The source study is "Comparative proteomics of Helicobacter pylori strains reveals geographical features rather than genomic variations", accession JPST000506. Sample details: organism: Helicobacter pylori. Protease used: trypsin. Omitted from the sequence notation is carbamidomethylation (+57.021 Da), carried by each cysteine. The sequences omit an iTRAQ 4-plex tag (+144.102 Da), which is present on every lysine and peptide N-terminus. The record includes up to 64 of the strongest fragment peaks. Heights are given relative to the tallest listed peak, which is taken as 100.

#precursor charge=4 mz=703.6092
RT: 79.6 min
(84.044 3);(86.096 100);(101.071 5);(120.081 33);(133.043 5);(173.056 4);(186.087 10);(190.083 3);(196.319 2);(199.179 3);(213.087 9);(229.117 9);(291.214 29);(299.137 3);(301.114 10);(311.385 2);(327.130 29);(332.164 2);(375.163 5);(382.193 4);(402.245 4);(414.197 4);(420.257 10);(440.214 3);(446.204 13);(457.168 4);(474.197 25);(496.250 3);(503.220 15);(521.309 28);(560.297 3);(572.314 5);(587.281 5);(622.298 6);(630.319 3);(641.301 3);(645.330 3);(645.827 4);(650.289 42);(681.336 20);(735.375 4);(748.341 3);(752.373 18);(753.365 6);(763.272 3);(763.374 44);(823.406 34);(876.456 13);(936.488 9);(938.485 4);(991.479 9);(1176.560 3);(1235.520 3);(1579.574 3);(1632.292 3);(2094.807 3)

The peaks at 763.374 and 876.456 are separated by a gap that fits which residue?
The step is 113.082; leucine or isoleucine (L/I) has residue mass 113.084 and matches it.

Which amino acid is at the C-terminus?
That is lysine (K).

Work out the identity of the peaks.
291.214 [y1 +K]; 420.257 [y2 +E]; 521.309 [y3 +T]; 681.336 [y4 +C]; 752.373 [y5 +A]; 823.406 [y6 +A]; 936.488 [y7 +I]; 375.163 [b2 +DD]; 503.220 [b3 +Q]; 650.289 [b4 +F]; 763.374 [b5 +L]; 876.456 [b6 +L]; 991.479 [b7 +D]; 1176.560 [b9 +GQ]; 402.245 [y2-H2O]; 332.164 [y4-H2O++]; 753.365 [y12-NH3++]; 622.298 [a4]; 735.375 [a5]; 173.056 [int(DG)]; 186.087 [int(GQ)]; 213.087 [int(PD)]; 229.117 [int(LD)]; 301.114 [int(DGQ)]; 327.130 [int(PDN)]; 414.197 [int(LDGQ)]; 440.214 [int(LPDN)]; 474.197 [int(PDNF)]; 587.281 [int(PDNFI)]; 84.044 [immonium E-H2O]; 86.096 [immonium L/I]; 101.071 [immonium Q]; 120.081 [immonium F]; 133.043 [immonium C(cam)]

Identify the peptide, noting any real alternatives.
DDQFLLDGQLLPDNFIAACTEK (prob. 99%)